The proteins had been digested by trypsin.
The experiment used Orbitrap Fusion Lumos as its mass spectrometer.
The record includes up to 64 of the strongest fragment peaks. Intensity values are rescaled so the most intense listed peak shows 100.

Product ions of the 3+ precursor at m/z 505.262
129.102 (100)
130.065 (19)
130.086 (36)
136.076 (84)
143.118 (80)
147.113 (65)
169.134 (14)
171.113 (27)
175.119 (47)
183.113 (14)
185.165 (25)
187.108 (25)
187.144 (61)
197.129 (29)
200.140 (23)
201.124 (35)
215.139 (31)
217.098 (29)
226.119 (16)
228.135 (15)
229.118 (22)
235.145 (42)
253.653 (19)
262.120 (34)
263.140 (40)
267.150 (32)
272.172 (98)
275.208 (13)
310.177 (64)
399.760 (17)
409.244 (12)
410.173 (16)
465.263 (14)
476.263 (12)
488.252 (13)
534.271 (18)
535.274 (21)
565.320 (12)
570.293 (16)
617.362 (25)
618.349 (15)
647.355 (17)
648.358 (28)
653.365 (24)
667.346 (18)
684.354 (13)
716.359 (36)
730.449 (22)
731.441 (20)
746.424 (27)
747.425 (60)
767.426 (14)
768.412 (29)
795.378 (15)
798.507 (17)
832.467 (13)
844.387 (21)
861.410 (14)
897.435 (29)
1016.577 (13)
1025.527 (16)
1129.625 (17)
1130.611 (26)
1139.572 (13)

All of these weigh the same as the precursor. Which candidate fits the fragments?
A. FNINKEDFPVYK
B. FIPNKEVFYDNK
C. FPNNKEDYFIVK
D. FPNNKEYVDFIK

The answer is FNINKEDFPVYK, option A. How many b and y ions match? 11 for A, 1 for B, 1 for C and 1 for D.

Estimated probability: 99%
Ion assignments: [(129.102, "y1-H2O+"), (136.076, "Y immonium"), (147.113, "y1+"), (310.177, "y2+"), (130.086, "y1-NH3+"), (262.120, "b2+"), (897.435, "y7+"), (653.365, "y5+"), (844.387, "b7-NH3+"), (253.653, "y4++"), (1025.527, "y8+"), (570.293, "y9++"), (861.410, "b7+"), (1139.572, "y9+"), (409.244, "y3+")]